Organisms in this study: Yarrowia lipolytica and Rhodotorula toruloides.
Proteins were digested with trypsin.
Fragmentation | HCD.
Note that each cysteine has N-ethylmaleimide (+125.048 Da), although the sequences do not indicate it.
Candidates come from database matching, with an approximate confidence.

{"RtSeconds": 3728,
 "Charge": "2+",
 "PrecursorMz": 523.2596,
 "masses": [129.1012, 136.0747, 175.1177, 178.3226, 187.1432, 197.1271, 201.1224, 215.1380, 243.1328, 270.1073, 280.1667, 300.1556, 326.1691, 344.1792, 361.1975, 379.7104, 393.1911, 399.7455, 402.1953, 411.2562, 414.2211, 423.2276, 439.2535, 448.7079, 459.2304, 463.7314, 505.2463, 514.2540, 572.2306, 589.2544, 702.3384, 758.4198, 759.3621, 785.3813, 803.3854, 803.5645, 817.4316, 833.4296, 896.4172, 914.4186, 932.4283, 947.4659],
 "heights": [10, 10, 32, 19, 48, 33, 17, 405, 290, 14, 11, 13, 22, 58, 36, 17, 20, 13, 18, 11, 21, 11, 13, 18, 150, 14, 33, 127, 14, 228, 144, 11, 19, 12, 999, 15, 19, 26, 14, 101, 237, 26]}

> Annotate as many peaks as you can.
175.1177 y1 +R, 361.1975 y2 +W, 589.2544 y3 +C, 702.3384 y4 +I, 803.3854 y5 +T, 402.1953 y5^2, 932.4283 y6 +E, 243.1328 b2 +LE, 344.1792 b3 +T, 572.2306 y3-17, 785.3813 y5-18, 393.1911 y5-18^2, 914.4186 y6-18, 326.1691 b3-18, 439.2535 b4-18, 215.1380 a2, 514.2540 prec-18^2

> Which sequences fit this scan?
LETICWR
Probability: 0.99

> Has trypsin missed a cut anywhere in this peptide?
No missed cleavages.

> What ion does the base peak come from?
m/z 803.3854 is due to y5, that is, the last 5 residues (TICWR), charge 1+.